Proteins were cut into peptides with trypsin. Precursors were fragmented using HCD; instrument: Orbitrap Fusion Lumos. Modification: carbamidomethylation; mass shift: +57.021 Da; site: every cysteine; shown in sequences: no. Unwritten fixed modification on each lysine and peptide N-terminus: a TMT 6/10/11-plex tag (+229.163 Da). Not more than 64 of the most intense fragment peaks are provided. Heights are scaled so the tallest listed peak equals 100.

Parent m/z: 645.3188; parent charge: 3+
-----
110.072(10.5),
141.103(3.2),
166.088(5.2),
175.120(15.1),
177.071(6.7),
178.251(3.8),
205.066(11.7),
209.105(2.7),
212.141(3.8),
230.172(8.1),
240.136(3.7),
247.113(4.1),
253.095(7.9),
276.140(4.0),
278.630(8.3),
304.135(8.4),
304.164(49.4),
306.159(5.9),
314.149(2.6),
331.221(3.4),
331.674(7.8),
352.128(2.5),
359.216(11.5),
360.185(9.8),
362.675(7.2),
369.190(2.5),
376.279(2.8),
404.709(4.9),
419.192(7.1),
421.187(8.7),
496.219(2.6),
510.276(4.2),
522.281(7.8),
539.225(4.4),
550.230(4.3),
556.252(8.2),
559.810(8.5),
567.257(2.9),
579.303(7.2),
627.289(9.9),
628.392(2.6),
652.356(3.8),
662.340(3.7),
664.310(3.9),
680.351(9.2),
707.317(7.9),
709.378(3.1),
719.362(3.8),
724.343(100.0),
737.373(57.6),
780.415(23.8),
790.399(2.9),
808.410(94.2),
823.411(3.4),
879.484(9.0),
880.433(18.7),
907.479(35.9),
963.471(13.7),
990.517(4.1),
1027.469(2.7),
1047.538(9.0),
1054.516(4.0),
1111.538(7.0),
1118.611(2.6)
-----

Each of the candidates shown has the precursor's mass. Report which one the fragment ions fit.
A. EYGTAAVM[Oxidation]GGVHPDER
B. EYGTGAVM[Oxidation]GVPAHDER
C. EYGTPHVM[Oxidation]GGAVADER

EYGTGAVM[Oxidation]GVPAHDER, labeled B.

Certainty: 99%
Explained peaks: y1 +R (175.12) | y2 +E (304.16) | y3 +D (419.19) | y4 +H (556.25) | y4 2+ (278.63) | y5 +A (627.29) | y5 2+ (314.15) | y6 +P (724.34) | y6 2+ (362.68) | y7 +V (823.41) | y8 +G (880.43) | y9 +M[Oxidation] (1027.47) | b1 +E (359.22) | b2 +Y (522.28) | b3 +G (579.30) | b4 +T (680.35) | b5 +G (737.37) | b6 +A (808.41) | b7 +V (907.48) | b8 +M[Oxidation] (1054.52) | b9 +G (1111.54) | y4-NH3 (539.23) | y6-NH3 (707.32) | y9-CH4SO (963.47) | b4-H2O (662.34) | b5-H2O (719.36) | b6-H2O (790.40) | b8-CH4SO (990.52) | b9-CH4SO (1047.54) | a1 (331.22) | a4 (652.36) | a5 (709.38) | a6 (780.42) | a7 (879.48) | internal M[Oxidation]G-CO (177.07) | internal M[Oxidation]G (205.07) | internal AH (209.11) | internal VM[Oxidation] (247.11) | internal HD (253.10) | internal VM[Oxidation]G (304.14) | internal PAH (306.16) | internal PAHD (421.19) | internal PAHDE (550.23) | Imm-H (110.07) | cleaved tag (230.17)